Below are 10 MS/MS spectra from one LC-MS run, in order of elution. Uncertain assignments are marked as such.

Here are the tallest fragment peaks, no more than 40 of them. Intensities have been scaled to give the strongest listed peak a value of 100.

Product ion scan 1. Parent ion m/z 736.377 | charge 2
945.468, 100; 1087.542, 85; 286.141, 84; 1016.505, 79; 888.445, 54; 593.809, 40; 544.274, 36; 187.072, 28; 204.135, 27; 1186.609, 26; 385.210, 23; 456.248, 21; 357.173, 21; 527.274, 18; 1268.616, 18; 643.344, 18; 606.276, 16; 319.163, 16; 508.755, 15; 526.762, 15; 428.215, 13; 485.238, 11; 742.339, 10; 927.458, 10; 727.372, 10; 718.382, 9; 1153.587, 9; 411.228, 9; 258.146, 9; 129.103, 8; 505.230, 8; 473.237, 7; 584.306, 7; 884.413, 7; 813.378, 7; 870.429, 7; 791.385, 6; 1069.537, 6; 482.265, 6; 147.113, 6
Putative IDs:
* GEVVAAGPGKTADDGK (confidence 99%)
Peak identities:
129.103 → y1-H2O
147.113 → y1
187.072 → b2
204.135 → y2
258.146 → a3
286.141 → b3
319.163 → y3
385.210 → b4
456.248 → b5
473.237 → y10^2
505.230 → y5
508.755 → y11^2
544.274 → y12^2
584.306 → b7
593.809 → y13^2
606.276 → y6
643.344 → y14^2
727.372 → precursor-H2O^2
791.385 → y8
870.429 → y9-H2O
888.445 → y9
927.458 → y10-H2O
945.468 → y10
1016.505 → y11
1069.537 → y12-H2O
1087.542 → y12
1153.587 → b13
1186.609 → y13
1268.616 → b14

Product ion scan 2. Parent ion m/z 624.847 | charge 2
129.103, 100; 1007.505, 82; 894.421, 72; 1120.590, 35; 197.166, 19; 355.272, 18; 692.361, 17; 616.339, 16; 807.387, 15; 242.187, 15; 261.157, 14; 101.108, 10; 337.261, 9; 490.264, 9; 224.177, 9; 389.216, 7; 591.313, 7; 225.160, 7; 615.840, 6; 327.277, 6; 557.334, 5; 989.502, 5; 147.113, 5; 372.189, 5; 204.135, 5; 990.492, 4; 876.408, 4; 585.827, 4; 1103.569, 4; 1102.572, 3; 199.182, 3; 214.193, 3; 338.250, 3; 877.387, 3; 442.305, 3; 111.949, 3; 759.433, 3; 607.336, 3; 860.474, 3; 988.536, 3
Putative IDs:
* KLISDTTTQGGK (confidence 99%)
Peak identities:
101.108 → a1
129.103 → y1-H2O
147.113 → y1
204.135 → y2
214.193 → a2
224.177 → b2-H2O
225.160 → b2-NH3
242.187 → b2
261.157 → y3
327.277 → a3
337.261 → b3-H2O
355.272 → b3
372.189 → y4-NH3
389.216 → y4
442.305 → b4
490.264 → y5
557.334 → b5
591.313 → y6
615.840 → precursor-H2O^2
692.361 → y7
759.433 → b7
807.387 → y8
860.474 → b8
876.408 → y9-H2O
877.387 → y9-NH3
894.421 → y9
988.536 → b9
989.502 → y10-H2O
1007.505 → y10
1102.572 → b11
1103.569 → y11-NH3
1120.590 → y11

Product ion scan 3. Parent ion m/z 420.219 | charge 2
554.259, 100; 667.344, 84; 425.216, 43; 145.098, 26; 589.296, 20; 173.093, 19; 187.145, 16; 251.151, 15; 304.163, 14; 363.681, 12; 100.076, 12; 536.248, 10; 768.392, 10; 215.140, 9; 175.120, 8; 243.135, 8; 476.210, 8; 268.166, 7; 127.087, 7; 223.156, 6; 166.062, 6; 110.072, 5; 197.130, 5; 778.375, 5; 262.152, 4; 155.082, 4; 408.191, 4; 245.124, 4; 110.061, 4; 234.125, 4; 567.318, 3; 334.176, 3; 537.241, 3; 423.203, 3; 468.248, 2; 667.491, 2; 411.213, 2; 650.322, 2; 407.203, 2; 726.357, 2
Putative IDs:
* ATIEYSR (confidence 99%)
Peak identities:
145.098 → a2
155.082 → b2-H2O
173.093 → b2
175.120 → y1
187.145 → int TI-CO
197.130 → int TI-H2O
215.140 → int TI
243.135 → int IE
245.124 → y2-NH3
262.152 → y2
268.166 → b3-H2O
334.176 → y5^2
407.203 → y3-H2O
408.191 → y3-NH3
411.213 → precursor-H2O^2
425.216 → y3
536.248 → y4-H2O
554.259 → y4
650.322 → y5-NH3
667.344 → y5
768.392 → y6

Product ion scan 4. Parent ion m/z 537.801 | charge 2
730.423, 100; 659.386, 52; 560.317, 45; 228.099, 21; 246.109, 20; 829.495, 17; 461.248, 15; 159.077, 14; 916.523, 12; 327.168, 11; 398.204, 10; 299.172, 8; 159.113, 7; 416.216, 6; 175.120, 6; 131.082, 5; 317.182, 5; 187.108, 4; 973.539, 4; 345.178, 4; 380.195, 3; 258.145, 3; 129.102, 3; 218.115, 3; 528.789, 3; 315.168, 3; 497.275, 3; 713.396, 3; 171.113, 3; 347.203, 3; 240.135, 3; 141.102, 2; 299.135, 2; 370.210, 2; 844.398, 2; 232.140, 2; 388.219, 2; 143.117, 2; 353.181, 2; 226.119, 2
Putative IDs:
* TGSVAVVNTAR (confidence 99%)
Peak identities:
131.082 → a2
143.117 → int VA-CO
159.077 → b2
159.113 → int SV-CO
171.113 → int VA
175.120 → y1
187.108 → int SV
218.115 → a3
228.099 → b3-H2O
240.135 → int SVA-H2O
246.109 → b3
258.145 → int SVA
315.168 → int VNT
317.182 → a4
327.168 → b4-H2O
345.178 → b4
347.203 → y3
388.219 → a5
398.204 → b5-H2O
416.216 → b5
461.248 → y4
497.275 → b6-H2O
560.317 → y5
659.386 → y6
713.396 → y7-NH3
730.423 → y7
829.495 → y8
916.523 → y9
973.539 → y10

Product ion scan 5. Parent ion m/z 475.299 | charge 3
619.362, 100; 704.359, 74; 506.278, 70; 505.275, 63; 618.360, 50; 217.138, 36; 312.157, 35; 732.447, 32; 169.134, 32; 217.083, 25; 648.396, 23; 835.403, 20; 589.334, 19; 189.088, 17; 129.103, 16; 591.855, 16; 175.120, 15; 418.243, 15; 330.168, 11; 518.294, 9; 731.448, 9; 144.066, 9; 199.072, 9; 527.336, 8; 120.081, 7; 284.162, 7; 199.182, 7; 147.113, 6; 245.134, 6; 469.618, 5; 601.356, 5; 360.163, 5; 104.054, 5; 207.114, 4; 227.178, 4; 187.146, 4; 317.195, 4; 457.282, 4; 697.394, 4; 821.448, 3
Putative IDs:
* KLEIRPGTALVAR (confidence 90%)
Peak identities:
175.120 → y1
469.618 → precursor-NH3^3
527.336 → y10^2
591.855 → y11^2
648.396 → y12^2
Further peaks fit a co-eluting peptide: LMDATLER (2+), giving y4 518.294, y5 589.334, y6 704.359, y7 835.403

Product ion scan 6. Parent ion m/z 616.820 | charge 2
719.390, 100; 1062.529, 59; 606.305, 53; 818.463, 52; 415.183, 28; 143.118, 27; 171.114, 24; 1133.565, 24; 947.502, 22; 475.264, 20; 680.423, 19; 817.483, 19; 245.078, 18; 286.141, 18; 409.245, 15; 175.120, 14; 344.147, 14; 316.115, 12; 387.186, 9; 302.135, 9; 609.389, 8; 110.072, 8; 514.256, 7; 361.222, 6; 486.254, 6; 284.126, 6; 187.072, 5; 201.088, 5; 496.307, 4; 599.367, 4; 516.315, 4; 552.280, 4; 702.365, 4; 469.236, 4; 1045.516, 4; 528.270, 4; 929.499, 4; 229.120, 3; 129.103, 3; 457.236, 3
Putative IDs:
* VADEVLMNSVR (confidence 99%)
Peak identities:
143.118 → a2
171.114 → b2
175.120 → y1
187.072 → int AD
229.120 → int EV
245.078 → int DE
286.141 → b3
316.115 → int ADE
344.147 → int DEV
361.222 → y3
387.186 → a4
415.183 → b4
475.264 → y4
514.256 → b5
606.305 → y5
702.365 → y6-NH3
719.390 → y6
818.463 → y7
929.499 → y8-H2O
947.502 → y8
1062.529 → y9
1133.565 → y10

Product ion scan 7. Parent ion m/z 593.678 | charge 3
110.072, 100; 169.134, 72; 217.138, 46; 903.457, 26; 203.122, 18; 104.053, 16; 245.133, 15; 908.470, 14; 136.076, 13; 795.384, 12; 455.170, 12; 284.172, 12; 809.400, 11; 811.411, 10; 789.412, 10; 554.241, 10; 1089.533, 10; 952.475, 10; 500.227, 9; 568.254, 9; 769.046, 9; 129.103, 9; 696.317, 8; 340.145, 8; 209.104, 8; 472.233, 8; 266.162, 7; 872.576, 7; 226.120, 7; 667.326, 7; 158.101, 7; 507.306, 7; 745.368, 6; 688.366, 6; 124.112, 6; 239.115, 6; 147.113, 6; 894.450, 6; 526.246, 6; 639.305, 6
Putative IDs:
* THVIEVSPGGLLTITGGK (confidence 55%)
Peak identities:
110.072 → H immonium
129.103 → y1-H2O
147.113 → y1
239.115 → b2
507.306 → y11^2

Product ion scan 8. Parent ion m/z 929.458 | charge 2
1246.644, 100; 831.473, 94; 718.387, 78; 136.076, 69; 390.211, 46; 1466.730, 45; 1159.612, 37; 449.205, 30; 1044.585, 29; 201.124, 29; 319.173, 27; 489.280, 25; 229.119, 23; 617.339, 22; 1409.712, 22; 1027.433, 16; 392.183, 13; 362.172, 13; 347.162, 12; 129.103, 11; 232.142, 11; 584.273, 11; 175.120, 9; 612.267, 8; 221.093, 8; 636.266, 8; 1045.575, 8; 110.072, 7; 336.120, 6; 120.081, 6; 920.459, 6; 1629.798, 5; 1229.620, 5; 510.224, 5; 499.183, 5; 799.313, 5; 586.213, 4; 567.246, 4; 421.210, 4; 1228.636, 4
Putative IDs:
* DLYGYSDNVITQVASGR (confidence 99%)
Peak identities:
136.076 → Y immonium
175.120 → y1
201.124 → a2
221.093 → int YG
229.119 → b2
232.142 → y2
319.173 → y3
390.211 → y4
392.183 → b3
421.210 → a4
449.205 → b4
489.280 → y5
584.273 → a5
612.267 → b5
617.339 → y6
718.387 → y7
831.473 → y8
920.459 → precursor-H2O^2
1027.433 → b9
1044.585 → y10
1159.612 → y11
1228.636 → y12-H2O
1229.620 → y12-NH3
1246.644 → y12
1409.712 → y13
1466.730 → y14
1629.798 → y15

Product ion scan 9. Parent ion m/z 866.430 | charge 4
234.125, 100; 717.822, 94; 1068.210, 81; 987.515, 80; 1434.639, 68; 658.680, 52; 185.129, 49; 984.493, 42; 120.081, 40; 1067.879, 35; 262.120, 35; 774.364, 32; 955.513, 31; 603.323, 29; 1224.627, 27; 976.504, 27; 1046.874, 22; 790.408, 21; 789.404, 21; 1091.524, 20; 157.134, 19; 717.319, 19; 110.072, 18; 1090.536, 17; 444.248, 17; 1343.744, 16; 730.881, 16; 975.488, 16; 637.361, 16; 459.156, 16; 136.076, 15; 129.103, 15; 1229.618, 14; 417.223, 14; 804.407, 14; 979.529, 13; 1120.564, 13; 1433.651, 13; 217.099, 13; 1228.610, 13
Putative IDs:
* NFGSWLYHEILEPGVLM(ox)HVAESGDKVYTVR (confidence 60%)
Peak identities:
110.072 → H immonium
120.081 → F immonium
136.076 → Y immonium
234.125 → a2
262.120 → b2
658.680 → y18^3
730.881 → y13^2
804.407 → y14^2
955.513 → y18-CH4SO^2
987.515 → y18^2
1067.879 → y28^3
1068.210 → y28^3 isotope
1224.627 → y11
Further peaks fit a co-eluting peptide: ALLPDMDWWSVQNR (2+), giving b2 185.129, y3 417.223, y5 603.323, y6 789.404, y7 975.488

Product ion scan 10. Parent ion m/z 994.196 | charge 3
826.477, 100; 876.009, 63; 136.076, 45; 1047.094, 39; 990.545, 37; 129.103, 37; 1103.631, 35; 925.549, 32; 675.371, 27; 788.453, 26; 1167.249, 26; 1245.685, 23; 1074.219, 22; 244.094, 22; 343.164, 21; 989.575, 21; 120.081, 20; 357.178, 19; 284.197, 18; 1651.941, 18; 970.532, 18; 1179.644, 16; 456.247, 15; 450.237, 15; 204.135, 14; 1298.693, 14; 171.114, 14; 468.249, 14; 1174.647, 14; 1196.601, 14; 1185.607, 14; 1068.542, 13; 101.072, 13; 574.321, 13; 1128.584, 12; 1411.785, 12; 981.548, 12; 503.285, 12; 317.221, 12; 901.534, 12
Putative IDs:
* GILYVDEIKTMPVDVQDYILTALQDK (confidence 90%)
Peak identities:
101.072 → Q immonium
129.103 → y1-H2O
136.076 → Y immonium
171.114 → b2
284.197 → b3
503.285 → y4
574.321 → y5
675.371 → y6
788.453 → y7
901.534 → y8
1179.644 → y10

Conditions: The study covers Nitratidesulfovibrio vulgaris str. Hildenborough and Methanococcus maripaludis S2. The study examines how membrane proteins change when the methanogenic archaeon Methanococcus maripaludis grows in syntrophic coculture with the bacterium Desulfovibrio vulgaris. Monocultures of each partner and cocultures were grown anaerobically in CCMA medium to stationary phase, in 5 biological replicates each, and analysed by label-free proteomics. Sample details: material: whole cells; medium: CCMA medium, anaerobic, 37 °C; time: stationary phase. Digestion enzyme: trypsin. Which instrument and fragmentation? Orbitrap Exploris 480 and HCD.